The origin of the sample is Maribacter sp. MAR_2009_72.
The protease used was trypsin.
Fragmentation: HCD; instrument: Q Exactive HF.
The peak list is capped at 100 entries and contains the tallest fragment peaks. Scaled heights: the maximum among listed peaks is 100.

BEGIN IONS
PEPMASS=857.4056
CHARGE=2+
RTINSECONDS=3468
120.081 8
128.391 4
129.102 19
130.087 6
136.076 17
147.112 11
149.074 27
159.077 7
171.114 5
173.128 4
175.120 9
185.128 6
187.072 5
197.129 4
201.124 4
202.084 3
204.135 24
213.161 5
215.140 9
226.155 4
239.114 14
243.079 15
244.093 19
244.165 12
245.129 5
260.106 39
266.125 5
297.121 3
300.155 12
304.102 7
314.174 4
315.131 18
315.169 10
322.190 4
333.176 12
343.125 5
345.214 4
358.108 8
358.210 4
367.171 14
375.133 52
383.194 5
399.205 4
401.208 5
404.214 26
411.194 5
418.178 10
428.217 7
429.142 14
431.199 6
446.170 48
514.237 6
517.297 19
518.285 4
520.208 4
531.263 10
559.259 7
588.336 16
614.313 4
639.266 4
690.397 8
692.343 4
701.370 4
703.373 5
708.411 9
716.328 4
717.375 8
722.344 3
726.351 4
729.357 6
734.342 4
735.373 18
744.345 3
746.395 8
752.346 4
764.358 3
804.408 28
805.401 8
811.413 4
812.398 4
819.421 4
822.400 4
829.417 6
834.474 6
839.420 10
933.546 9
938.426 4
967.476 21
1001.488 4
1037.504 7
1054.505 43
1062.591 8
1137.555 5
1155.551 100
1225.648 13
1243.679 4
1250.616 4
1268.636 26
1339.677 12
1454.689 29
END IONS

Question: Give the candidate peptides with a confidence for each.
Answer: MQDAITSYSEALAEGK, firm, 99%

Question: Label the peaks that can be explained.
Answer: 129.102 = y1-18, 130.087 = y1-17, 136.076 = Imm-Y, 147.112 = y1, 159.077 = internal DA-28, 185.128 = internal AI, 187.072 = internal DA, 197.129 = internal IT-18, 204.135 = y2, 215.140 = internal IT, 243.079 = b2-17, 244.093 = internal QD, 260.106 = b2, 300.155 = internal DAI, 315.131 = internal QDA, 315.169 = y3-18, 333.176 = y3, 358.108 = b3-17, 375.133 = b3, 404.214 = y4, 418.178 = a4, 428.217 = internal QDAI, 429.142 = b4-17, 446.170 = b4, 517.297 = y5, 531.263 = a5, 559.259 = b5, 588.336 = y6, 717.375 = y7, 804.408 = y8, 967.476 = y9, 1054.505 = y10, 1155.551 = y11, 1250.616 = y12-18, 1268.636 = y12, 1339.677 = y13, 1454.689 = y14

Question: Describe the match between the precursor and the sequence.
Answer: Referenced to the computed m/z of 857.4036, the error is +2.3 ppm.